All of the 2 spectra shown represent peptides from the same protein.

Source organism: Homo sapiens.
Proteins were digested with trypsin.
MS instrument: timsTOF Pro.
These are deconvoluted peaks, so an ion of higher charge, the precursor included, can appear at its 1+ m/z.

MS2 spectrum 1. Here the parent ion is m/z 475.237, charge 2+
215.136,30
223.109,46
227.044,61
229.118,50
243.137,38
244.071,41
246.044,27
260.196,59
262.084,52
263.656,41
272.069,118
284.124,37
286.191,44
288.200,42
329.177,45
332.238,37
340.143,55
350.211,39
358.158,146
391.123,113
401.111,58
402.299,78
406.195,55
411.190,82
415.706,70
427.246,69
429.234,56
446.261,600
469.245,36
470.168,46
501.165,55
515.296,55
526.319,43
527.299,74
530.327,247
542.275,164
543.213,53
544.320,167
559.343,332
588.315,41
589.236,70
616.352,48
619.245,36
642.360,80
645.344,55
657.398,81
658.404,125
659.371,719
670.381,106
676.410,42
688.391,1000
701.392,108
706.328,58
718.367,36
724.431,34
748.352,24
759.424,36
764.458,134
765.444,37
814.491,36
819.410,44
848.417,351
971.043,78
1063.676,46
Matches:
- TC(cam)EIDALK (prob. 99%)
Explained peaks: ID internal (229.118) | b2-H2O (244.071) | y2 (260.196) | b2 (262.084) | EID internal (358.158) | b3 (391.123) | y7-H2O^2+ (415.706) | y4-NH3 (429.234) | y4 (446.261) | y5 (559.343) | b5 (619.245) | y6-H2O (670.381) | y6 (688.391) | y7 (848.417)

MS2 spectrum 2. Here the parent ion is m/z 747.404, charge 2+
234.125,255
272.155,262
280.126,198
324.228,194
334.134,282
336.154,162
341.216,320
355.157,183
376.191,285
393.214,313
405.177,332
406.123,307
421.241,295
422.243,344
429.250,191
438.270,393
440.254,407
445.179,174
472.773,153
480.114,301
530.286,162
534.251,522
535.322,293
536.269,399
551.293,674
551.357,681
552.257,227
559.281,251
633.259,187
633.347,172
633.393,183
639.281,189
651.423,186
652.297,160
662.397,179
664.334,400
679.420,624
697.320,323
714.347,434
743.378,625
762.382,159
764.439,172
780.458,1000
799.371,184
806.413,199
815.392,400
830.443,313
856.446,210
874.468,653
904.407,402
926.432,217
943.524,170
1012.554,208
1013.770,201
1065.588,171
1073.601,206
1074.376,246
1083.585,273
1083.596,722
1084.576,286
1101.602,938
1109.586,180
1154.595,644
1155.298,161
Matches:
- INLPIQTYSALNF (prob. 99%)
Explained peaks: y2 (280.126) | LPI internal (324.228) | b3 (341.216) | y3-NH3 (376.191) | y3 (393.214) | b4-NH3 (421.241) | b4 (438.270) | PIQT internal (440.254) | y5-NH3 (534.251) | y5 (551.293) | b5 (551.357) | a6 (651.423) | b6-NH3 (662.397) | b6 (679.420) | y6-NH3 (697.320) | y6 (714.347) | b7 (780.458) | y7 (815.392) | y8-NH3 (926.432) | b8 (943.524) | b9-H2O (1012.554) | a10 (1073.601) | b10-H2O (1083.585) | b10-NH3 (1084.576) | b10 (1101.602)

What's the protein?
Desmin (DES, P17661).

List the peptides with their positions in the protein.
TCEIDALK (332-339), INLPIQTYSALNF (416-428).

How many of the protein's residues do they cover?
4% of the protein: 21 of 470 residues.